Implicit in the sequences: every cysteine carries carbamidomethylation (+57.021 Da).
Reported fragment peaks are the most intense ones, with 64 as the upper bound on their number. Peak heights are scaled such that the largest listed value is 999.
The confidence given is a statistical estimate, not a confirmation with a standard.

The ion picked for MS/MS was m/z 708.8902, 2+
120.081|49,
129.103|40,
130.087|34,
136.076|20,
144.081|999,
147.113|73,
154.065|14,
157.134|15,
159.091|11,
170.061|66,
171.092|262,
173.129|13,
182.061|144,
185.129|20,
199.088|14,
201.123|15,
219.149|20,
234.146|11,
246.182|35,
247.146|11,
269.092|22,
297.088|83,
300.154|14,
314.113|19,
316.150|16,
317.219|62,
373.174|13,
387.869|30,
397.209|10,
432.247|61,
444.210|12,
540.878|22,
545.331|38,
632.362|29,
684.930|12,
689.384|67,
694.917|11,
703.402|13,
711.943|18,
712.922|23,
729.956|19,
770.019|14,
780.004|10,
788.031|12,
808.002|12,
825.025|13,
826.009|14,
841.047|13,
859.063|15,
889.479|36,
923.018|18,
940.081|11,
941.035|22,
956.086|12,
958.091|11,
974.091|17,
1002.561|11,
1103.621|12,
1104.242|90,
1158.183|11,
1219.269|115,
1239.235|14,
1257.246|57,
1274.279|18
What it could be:
1. LAETLWEQVLSK 90%
Modified residues: none | Formula: C65H105N15O20 | Cleavages seen: 7 of 11 | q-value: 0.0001 | Source protein: Uncharacterized protein isoform X3 (zgc:158270, A0AC58GR79) | Position in protein: 529-540 | Precursor neutral mass: 1415.766 Da | Order not fixed by the main ion series: L1-A2, E7-L10
Ion assignments: [(147.113, "y(1)"), (234.146, "y(2)"), (703.402, "y(6)"), (889.479, "y(7)"), (1002.561, "y(8)"), (1103.621, "y(9)"), (185.129, "b(2)"), (129.103, "y(1)-H2O"), (130.087, "y(1)-NH3"), (397.209, "b(4)-H2O"), (157.134, "a(2)"), (159.091, "immonium W")]

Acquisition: Sample from Danio rerio. Label-free proteomics of the zebrafish gastrointestinal tract to identify proteins underlying sexual dimorphism in digestion, absorption and drug metabolism. Experimental condition: material: gastrointestinal tract. Proteolysis: trypsin. Instrument used: Q Exactive HF. Fragmentation used: HCD.